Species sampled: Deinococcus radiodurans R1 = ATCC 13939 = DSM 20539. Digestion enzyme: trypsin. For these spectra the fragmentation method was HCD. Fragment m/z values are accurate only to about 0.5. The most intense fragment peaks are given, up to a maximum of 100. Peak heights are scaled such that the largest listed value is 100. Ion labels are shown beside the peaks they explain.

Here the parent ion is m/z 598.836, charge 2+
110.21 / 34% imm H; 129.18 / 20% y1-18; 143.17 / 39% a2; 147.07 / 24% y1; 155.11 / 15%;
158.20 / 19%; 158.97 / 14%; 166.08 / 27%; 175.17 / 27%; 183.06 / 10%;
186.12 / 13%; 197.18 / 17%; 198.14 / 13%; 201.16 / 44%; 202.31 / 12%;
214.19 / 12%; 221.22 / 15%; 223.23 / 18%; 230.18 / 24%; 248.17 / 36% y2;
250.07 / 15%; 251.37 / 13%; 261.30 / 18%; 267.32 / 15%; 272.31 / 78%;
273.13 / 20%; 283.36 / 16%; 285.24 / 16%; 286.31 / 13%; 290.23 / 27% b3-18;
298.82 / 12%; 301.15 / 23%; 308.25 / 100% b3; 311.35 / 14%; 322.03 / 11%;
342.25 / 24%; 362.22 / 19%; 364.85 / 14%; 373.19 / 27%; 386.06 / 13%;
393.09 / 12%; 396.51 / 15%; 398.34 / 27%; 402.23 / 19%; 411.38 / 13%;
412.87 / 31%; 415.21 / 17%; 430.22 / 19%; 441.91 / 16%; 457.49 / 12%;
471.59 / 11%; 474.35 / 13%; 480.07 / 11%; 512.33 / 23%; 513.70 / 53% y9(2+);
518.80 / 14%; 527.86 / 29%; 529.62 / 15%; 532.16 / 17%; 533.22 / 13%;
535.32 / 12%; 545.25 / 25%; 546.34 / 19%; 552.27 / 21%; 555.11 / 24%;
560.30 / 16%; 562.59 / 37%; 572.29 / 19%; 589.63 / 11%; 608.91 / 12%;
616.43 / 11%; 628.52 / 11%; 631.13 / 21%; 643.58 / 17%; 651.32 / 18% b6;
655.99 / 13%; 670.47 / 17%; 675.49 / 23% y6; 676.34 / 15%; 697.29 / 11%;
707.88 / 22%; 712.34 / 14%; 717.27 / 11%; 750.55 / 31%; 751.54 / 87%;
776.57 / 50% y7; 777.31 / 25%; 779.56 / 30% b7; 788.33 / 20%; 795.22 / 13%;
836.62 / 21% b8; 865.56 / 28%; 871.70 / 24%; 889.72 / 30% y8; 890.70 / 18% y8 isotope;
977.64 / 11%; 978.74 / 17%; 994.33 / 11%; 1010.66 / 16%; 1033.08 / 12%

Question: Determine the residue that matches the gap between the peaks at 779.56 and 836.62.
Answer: A residue mass of 57.02, that of glycine (G), matches the observed gap of 57.06.

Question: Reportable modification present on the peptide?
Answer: None.

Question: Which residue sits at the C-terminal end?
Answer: It is lysine (K).

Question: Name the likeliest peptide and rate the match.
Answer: AVHLTEQGITK
Match confidence: firm, 99%

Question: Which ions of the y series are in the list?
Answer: y1, y2, y6, y7, y8 and y9.

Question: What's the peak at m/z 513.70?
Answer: At m/z 513.70 the ion is y9(2+), which denotes the last 9 residues (HLTEQGITK), charge 2+.

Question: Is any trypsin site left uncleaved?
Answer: No site was missed.

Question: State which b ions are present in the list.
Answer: b3, b6, b7 and b8.